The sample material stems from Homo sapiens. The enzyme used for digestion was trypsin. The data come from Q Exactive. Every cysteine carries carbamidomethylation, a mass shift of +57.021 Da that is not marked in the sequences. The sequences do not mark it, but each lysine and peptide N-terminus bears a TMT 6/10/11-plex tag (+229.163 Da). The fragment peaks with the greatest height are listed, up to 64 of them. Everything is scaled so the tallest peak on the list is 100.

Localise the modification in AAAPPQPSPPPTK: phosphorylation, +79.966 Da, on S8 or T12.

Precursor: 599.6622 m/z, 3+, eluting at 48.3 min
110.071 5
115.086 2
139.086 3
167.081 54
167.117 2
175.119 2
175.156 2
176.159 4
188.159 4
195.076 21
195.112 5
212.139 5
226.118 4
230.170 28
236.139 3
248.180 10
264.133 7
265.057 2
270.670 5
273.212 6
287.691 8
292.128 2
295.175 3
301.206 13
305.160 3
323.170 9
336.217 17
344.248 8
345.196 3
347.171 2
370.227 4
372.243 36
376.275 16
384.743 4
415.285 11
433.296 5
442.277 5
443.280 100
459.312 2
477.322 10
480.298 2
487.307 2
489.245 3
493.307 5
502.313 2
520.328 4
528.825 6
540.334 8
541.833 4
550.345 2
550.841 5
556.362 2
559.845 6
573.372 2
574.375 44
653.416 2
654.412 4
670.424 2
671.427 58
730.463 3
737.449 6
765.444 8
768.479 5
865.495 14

The answer is S8, corresponding to AAAPPQPS[+79.9663]PPPTK. Ion evidence (y4++ at 336.217, y3 at 574.375 and y4 at 671.427) fits S8, not T12.

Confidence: 0.99
Ions assigned:
376.275 → y1 +K
477.322 → y2 +T
574.375 → y3 +P
287.691 → y3++
671.427 → y4 +P
336.217 → y4++
768.479 → y5 +P
384.743 → y5++
301.206 → b1 +A
372.243 → b2 +A
443.280 → b3 +A
540.334 → b4 +P
765.444 → b6 +PQ
459.312 → y2-H2O
556.362 → y3-H2O
653.416 → y4-H2O
273.212 → a1
344.248 → a2
415.285 → a3
737.449 → a6
167.117 → int(PP-CO)
195.112 → int(PP)
226.118 → int(PQ)
265.057 → int(PS[+79.9663])
323.170 → int(PPQ)
230.170 → intact tag